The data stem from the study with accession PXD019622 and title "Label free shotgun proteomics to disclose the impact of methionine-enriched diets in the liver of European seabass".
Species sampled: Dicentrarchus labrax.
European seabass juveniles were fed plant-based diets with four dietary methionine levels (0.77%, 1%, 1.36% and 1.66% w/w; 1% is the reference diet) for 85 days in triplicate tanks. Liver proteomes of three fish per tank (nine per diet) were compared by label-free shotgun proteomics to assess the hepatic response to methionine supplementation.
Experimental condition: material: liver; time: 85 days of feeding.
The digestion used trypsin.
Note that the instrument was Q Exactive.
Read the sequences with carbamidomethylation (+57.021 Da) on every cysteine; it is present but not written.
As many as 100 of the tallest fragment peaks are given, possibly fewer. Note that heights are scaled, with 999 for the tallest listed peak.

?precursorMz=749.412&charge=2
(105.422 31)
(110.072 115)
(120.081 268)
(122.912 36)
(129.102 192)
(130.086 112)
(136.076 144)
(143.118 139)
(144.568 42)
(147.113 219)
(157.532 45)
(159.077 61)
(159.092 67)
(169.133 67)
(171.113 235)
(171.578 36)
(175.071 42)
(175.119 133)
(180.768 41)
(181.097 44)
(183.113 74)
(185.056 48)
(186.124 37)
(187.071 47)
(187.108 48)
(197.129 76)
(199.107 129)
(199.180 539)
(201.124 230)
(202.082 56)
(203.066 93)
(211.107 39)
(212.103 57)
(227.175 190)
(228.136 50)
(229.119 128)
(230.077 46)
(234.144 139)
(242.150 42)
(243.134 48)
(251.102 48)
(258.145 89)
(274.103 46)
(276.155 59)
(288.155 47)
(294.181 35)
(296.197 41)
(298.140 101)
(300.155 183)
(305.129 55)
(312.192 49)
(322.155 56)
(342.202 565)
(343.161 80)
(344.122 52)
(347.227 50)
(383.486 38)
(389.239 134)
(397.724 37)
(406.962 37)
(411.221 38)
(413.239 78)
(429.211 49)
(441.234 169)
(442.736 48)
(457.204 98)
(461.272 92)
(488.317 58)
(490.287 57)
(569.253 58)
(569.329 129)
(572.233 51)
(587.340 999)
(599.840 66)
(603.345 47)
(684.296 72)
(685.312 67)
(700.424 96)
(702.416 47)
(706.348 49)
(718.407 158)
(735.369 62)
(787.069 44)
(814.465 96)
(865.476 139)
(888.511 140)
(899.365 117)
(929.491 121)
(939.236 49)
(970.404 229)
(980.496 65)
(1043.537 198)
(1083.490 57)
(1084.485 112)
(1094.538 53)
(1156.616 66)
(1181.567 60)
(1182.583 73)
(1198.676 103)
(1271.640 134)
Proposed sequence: ILDINDNIPTLEK 0.99
PTMs: none
Share of listed intensity explained: 43%
Organism: Dicentrarchus labrax
Residues the ladder does not order: none
Peak labels: [(587.340, "y_5"), (342.202, "b_3"), (199.180, "a_2"), (147.113, "y_1"), (1043.537, "y_9"), (129.102, "y_1-H2O"), (227.175, "b_2"), (441.234, "int. PTLE"), (389.239, "y_3"), (1271.640, "y_11"), (569.329, "b_5"), (929.491, "y_8"), (130.086, "y_1-NH3"), (457.204, "int. INDN"), (700.424, "y_6"), (814.465, "y_7"), (258.145, "y_2-H2O"), (343.161, "int. DIN"), (1156.616, "y_10"), (276.155, "y_2"), (490.287, "y_4"), (344.122, "int. NDN"), (312.192, "int. IPT"), (294.181, "int. IPT-H2O")]